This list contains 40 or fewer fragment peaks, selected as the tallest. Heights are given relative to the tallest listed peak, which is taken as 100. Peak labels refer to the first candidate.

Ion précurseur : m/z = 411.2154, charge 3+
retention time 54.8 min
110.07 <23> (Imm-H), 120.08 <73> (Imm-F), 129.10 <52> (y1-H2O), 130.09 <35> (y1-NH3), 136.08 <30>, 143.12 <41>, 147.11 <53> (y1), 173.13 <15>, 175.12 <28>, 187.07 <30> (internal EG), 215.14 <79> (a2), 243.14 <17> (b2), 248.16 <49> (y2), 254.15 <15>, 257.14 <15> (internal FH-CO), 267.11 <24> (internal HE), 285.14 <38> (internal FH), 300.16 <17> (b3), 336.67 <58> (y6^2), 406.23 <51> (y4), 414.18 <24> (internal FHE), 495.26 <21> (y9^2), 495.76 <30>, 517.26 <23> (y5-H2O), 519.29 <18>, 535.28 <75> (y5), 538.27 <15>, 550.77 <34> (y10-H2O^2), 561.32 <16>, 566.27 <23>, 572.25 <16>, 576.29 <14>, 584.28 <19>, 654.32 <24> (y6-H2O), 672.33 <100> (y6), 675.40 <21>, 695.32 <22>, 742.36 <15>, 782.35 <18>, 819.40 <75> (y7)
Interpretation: IEGIFHESATK
Estimated probability: 0.99
Chemical formula: C55H86N14O18
Monoisotopic mass: 1230.6245 Da
Error: -0.1 ppm
Backbone bonds with an ion: 8 of 10
Protein match: Argonaute protein wago-1 (wago-1, Q21770)
Position in protein: 369-379
Observed mass: 1230.624 Da

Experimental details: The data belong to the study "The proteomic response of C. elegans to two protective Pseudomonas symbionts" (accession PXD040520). Material from Caenorhabditis elegans was analysed. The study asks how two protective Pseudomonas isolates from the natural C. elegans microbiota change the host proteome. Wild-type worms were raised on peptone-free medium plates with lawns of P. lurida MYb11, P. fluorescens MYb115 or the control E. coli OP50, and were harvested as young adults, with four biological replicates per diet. About 1,500 worms per replicate were lysed with SDS/guanidinium buffer, sonicated with glass beads, reduced, alkylated and digested by SP3. Label-free DDA HCD nanoLC-MS/MS used a 2 h gradient on a 50 cm C18 column with an Orbitrap Fusion Lumos. Sample conditions: material: whole body; genotype: wild type; treatment: Escherichia coli OP50 (control); time: 12 h post L4 (young adult); medium: peptone-free medium plates. Proteins were digested with trypsin. Spectra were acquired by HCD fragmentation; the instrument was Orbitrap Fusion Lumos.